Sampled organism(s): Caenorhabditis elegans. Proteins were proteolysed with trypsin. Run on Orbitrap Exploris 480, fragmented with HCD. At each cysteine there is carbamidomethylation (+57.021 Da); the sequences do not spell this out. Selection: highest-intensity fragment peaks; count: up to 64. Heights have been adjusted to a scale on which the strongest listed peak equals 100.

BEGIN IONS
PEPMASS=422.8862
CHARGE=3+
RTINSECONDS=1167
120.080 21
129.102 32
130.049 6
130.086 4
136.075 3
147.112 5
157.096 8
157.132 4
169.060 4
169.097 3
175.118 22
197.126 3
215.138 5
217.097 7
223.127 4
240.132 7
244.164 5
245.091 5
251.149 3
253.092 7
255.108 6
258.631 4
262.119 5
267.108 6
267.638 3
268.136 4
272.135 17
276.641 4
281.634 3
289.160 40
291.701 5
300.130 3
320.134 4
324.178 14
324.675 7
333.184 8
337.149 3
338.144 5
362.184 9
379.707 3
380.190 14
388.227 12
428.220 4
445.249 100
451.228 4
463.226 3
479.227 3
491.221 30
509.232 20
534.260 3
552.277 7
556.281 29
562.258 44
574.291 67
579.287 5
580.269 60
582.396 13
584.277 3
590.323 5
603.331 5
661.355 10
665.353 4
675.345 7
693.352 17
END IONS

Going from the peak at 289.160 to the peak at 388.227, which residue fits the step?
The observed gap, 99.067, agrees with the residue mass of valine (V), 99.068.

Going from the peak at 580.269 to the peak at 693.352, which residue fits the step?
It works out to 113.083, which fits leucine or isoleucine (L/I) (residue mass 113.084).

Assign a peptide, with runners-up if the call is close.
ELHEAIEGVNR
ID confidence: near certain, 99%
Other contenders: -

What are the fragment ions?
int(GV-CO) (129.102), int(GV) (157.096), y1 (175.118), a2 (215.138), y4^2+ (223.127), int(LH) (251.149), int(HE) (267.108), y2-NH3 (272.135), b5-H2O^2+ (281.634), y2 (289.160), int(HEA-H2O) (320.134), int(HEA) (338.144), b3-H2O (362.184), y7^2+ (379.707), b3 (380.190), y3 (388.227), y4-NH3 (428.220), y4 (445.249), int(LHEA) (451.228), b4-H2O (491.221), b4 (509.232), a5 (552.277), y5-H2O (556.281), b5-H2O (562.258), y5 (574.291), b5 (580.269), a6 (665.353), b6-H2O (675.345), b6 (693.352)

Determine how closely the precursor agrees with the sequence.
The m/z calculates to 422.8861, so the error is +0.3 ppm.

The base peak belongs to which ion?
m/z 445.249 is assigned as y4, that is, the last 4 residues (GVNR), charge 1+.